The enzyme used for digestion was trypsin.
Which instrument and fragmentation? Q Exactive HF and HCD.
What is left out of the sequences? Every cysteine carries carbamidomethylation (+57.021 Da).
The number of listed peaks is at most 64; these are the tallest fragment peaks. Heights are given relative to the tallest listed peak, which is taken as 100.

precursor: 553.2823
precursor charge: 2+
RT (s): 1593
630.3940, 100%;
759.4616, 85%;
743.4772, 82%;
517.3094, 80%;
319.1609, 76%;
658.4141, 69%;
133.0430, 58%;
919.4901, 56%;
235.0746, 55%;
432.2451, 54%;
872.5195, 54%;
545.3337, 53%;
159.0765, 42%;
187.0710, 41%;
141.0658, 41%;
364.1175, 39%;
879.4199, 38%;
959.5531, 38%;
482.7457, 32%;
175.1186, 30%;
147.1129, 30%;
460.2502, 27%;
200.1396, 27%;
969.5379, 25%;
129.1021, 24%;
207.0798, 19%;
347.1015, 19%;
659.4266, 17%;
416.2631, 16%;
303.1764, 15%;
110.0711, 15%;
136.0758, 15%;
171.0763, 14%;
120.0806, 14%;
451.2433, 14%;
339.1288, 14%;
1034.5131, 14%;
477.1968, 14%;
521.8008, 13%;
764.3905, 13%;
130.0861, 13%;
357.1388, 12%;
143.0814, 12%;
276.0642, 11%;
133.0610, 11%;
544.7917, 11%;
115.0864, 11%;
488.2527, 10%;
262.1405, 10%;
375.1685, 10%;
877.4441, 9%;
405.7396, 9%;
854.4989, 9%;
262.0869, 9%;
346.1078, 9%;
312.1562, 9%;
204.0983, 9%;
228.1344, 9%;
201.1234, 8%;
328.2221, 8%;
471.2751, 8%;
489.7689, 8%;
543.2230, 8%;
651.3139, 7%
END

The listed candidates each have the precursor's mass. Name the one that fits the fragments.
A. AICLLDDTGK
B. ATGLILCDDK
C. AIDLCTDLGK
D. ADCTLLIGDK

D

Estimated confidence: 99%
Assignments:
y1-H2O	129.1021
y1-NH3	130.0861
imm. C(cam)	133.0430
y1	147.1129
a2	159.0765
b2	187.0710
y2	262.1405
y3	319.1609
TLL internal	328.2221
b3	347.1015
CTL internal	375.1685
y4	432.2451
y8-H2O 2+	451.2433
y8 2+	460.2502
CTLL internal	488.2527
b5-H2O	543.2230
y5	545.3337
y6	658.4141
y7	759.4616
y8	919.4901
y9	1034.5131